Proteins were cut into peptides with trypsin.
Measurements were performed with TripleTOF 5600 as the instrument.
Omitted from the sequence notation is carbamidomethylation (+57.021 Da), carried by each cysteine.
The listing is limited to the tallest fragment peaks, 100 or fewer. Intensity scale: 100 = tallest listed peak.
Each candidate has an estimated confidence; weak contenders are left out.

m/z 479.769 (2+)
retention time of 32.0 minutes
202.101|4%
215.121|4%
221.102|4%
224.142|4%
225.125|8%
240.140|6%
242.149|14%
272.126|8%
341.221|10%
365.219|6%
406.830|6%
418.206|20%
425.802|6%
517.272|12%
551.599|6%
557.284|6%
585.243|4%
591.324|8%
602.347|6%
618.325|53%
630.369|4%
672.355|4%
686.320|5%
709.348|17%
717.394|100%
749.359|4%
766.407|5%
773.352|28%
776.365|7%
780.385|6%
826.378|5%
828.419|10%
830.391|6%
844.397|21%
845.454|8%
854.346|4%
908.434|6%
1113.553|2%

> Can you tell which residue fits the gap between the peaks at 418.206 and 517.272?
The step is 99.066; valine (V) has residue mass 99.068 and matches it.

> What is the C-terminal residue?
R, arginine.

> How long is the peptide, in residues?
It contains 9 residues.

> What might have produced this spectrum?
LQVTVGEGR, 0.99

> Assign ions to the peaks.
y(4) 418.206 | y(5) 517.272 | y(6) 618.325 | y(7) 717.394 | y(8) 845.454 | b(2) 242.149 | b(3) 341.221 | y(8)-NH3 828.419 | b(2)-H2O 224.142 | b(2)-NH3 225.125

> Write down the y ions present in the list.
y4, y5, y6, y7 and y8.

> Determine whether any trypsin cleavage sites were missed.
No site was missed.